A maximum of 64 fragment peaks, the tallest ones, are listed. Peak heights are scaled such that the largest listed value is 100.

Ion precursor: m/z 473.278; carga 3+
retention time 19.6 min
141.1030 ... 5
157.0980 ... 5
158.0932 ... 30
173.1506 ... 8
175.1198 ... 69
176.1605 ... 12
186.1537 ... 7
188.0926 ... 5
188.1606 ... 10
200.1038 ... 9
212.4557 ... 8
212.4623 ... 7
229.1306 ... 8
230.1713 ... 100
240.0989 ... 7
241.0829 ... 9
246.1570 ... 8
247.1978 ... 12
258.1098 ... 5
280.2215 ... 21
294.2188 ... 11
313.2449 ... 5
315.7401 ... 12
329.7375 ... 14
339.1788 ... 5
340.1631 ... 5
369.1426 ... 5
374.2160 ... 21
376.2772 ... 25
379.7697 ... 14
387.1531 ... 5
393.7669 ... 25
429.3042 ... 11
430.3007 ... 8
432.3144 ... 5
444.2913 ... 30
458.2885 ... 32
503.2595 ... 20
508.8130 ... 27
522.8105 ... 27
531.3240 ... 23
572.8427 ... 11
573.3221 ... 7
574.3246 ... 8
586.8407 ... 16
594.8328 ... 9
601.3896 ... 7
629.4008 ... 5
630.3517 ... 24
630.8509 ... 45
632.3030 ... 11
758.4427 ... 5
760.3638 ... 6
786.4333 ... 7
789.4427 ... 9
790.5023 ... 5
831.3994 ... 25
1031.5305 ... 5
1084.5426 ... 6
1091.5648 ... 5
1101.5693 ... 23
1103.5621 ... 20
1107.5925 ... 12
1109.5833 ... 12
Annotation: 175.1198 y1 | 246.1570 y2 | 374.2160 y3 | 503.2595 y4 | 632.3030 y5 | 760.3638 y6 | 831.3994 y7 | 294.2188 b1^2+ | 329.7375 b2^2+ | 393.7669 b3^2+ | 458.2885 b4^2+ | 522.8105 b5^2+ | 586.8407 b6^2+ | 158.0932 y1-NH3 | 229.1306 y2-NH3 | 369.1426 int QEE-H2O | 387.1531 int QEE | 230.1713 cleaved tag
Best candidate: (tmt)-K(tmt)AQEEQAR, firm
PTMs: a TMT 6/10/11-plex tag on the N-terminus and a TMT 6/10/11-plex tag on K1; Molecular formula: C54[13C]8H106N16[15N]2O19; Matched intensity: 45%; Bond coverage: 7 of 7; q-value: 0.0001; Measured neutral mass: 1416.812 Da; Order taken from the database: none

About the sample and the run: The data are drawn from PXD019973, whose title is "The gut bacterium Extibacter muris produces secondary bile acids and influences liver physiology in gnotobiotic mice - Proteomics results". organism=Mus musculus. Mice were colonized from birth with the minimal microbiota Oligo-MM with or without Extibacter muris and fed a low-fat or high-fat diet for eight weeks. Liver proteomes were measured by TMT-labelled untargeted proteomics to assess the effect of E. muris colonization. Experimental condition: material: liver. Protein cleavage by trypsin. Instrument for these spectra: Q Exactive HF.